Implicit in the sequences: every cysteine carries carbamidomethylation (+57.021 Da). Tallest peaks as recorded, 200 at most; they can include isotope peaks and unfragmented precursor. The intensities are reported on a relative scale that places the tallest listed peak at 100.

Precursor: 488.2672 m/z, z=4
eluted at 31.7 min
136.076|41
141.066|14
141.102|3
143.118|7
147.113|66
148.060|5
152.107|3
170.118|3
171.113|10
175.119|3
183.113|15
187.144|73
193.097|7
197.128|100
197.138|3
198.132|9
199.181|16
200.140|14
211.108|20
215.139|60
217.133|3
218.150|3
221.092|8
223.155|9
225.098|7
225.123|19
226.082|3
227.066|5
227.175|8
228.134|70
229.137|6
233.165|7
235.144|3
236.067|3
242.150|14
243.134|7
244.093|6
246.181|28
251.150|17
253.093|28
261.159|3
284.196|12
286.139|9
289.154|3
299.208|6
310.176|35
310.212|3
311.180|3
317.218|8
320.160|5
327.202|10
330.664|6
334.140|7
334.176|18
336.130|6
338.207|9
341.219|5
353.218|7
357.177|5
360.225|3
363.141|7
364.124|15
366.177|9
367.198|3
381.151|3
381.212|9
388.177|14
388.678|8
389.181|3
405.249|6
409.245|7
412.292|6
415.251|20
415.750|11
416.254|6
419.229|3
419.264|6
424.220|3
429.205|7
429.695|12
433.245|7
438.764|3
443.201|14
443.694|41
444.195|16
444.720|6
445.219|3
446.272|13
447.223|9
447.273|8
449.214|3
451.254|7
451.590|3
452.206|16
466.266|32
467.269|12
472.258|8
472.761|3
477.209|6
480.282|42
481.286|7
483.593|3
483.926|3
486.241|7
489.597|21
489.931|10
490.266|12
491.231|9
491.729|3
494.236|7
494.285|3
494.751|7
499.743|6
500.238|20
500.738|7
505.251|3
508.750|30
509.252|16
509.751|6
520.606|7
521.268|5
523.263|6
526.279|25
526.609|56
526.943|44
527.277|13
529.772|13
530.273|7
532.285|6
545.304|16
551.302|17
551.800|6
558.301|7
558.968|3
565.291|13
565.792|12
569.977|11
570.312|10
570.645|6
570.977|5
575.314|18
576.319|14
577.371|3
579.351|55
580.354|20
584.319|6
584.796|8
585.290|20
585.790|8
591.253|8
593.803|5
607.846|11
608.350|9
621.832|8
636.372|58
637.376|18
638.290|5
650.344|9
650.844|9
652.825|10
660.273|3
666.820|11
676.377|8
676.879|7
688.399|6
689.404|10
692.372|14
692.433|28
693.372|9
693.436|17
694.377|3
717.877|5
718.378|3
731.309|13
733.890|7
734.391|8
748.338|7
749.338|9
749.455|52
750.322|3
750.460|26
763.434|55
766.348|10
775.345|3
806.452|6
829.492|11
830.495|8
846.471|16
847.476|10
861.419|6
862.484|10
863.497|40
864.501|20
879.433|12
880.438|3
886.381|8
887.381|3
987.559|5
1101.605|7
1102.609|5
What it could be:
- ELLQDHLNSAHLIGYVK, probability 99%
Mods: none; Elemental formula: C88H140N24O26; Monoisotopic mass: 1949.0371 Da; Error: +1.3 ppm; Explained intensity: 26%; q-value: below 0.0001; Observed mass: 1949.040 Da
Fragment annotation: 136.076 Imm-Y, 147.113 y1+, 215.139 a2+, 225.123 b2-H2O+, 243.134 b2+, 246.181 y2+, 284.196 int(LIG), 320.160 int(GYV), 334.176 int(IGY), 338.207 b3-H2O+, 357.177 int(LQD), 366.177 int(DHL), 381.151 int(QDH), 409.245 y3+, 415.251 y7++, 415.750 y7++ isotope, 416.254 y7++ 2nd isotope, 433.245 int(IGYV), 451.254 y12+++, 451.590 y12+++ isotope, 466.266 y4+, 467.269 y4+ isotope, 494.236 int(LQDH), 494.285 y9++, 532.285 y14+++, 551.302 y10++, 551.800 y10++ isotope, 569.977 y15+++, 570.312 y15+++ isotope, 570.645 y15+++ 2nd isotope, 570.977 y15+++ 3rd isotope, 579.351 y5+, 580.354 y5+ isotope, 607.846 y11++, 608.350 y11++ isotope, 676.377 y12++, 676.879 y12++ isotope, 692.433 y6+, 693.436 y6+ isotope, 733.890 y13++, 734.391 y13++ isotope, 829.492 y7+, 830.495 y7+ isotope, 987.559 y9+, 1101.605 y10+, 1102.609 y10+ isotope
Likely also present: INLGVGIYK (2+, m/z 488.80): 228.134 b2+, 310.176 y2+, 341.219 b3+, 480.282 y4+, 636.372 y6+, 749.455 y7+, 863.497 y8+

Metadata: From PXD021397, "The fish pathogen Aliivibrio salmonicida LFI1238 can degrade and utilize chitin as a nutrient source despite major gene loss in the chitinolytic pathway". The sample originates from Aliivibrio salmonicida LFI1238. Protein digestion was performed with trypsin. Spectra were recorded on Q Exactive using HCD fragmentation.